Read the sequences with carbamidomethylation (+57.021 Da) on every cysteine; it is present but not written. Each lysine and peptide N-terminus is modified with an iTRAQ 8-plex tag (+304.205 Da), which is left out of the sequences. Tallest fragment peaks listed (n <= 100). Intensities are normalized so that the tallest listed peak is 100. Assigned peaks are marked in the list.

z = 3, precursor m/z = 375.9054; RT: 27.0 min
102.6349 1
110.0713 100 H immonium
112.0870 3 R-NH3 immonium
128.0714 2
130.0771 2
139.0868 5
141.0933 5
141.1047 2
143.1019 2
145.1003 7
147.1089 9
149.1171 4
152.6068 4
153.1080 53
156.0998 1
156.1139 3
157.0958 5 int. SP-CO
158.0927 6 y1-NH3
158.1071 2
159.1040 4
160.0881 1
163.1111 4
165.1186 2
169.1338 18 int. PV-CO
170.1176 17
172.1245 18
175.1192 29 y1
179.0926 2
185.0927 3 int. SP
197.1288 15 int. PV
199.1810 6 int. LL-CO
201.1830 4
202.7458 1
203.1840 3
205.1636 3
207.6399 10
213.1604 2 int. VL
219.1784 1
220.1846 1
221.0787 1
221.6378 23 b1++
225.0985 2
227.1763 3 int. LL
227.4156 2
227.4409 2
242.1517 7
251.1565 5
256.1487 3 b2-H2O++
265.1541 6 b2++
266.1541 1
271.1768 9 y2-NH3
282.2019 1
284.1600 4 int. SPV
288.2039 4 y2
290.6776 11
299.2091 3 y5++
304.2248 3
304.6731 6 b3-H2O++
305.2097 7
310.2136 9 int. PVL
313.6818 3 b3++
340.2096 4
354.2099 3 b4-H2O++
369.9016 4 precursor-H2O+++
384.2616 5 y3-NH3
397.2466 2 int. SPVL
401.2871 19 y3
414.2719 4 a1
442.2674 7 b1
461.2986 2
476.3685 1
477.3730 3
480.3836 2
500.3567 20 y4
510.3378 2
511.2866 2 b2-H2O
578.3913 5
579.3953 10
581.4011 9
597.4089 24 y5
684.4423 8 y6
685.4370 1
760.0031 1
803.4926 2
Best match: HSPVLLR - 0.99
Error: -2.6 ppm | Explained intensity: 58% | Precursor neutral mass: 1124.694 Da

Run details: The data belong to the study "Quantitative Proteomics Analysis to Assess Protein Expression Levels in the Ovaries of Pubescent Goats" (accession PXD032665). Species: Capra hircus. The sample: strain: Anhui white goat; material: ovary; itraq mix: prepubertal and pubertal ovaries. The digest was prepared with trypsin. The instrument was Q Exactive HF.